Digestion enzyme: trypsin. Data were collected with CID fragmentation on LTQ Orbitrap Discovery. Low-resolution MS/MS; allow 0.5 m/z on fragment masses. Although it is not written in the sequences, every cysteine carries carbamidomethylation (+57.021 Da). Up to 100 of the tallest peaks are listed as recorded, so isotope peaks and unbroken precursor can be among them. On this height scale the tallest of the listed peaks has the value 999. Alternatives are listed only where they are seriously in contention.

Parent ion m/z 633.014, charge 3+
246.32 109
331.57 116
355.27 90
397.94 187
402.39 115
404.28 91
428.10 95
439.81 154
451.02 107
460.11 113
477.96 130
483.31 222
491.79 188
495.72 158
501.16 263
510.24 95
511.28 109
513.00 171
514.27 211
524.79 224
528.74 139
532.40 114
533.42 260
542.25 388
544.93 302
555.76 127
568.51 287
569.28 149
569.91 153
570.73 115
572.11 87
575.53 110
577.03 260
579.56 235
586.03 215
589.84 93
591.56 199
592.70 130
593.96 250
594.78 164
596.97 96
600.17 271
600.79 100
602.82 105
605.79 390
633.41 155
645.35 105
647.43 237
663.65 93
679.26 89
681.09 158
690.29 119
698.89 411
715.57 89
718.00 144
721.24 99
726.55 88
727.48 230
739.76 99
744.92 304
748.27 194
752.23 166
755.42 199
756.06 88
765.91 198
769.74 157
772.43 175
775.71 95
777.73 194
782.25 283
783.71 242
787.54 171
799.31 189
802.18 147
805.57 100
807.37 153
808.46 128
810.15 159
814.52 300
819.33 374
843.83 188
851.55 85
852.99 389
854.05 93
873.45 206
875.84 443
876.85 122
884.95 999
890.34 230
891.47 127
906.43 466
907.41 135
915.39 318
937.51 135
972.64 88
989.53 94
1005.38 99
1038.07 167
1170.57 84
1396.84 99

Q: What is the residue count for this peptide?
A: The peptide is 17 residues long.

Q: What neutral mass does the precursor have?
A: First m/z − 1.00728, then × 3: 1896.020 Da.

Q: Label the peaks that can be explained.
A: y4 = 402.39 | y5 +V = 501.16 | y7 +LI = 727.48 | y8 +S = 814.52 | y9 +T = 915.39 | y16++ = 884.95 | b8++ = 491.79 | b9++ +T = 542.25 | b10 +S = 1170.57 | b12++ +LI = 698.89 | b13++ +V = 748.27 | b15++ +AA = 819.33 | b16++ +L = 875.84

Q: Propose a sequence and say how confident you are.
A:
1. KGDRYSM[Oxidation]QTSLIVAALK (secure)

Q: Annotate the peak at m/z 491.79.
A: m/z 491.79 corresponds to b8++, i.e. the first 8 residues (KGDRYSMQ), charge 2+.

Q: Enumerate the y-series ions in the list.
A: y4, y5, y7, y8, y9 and y16.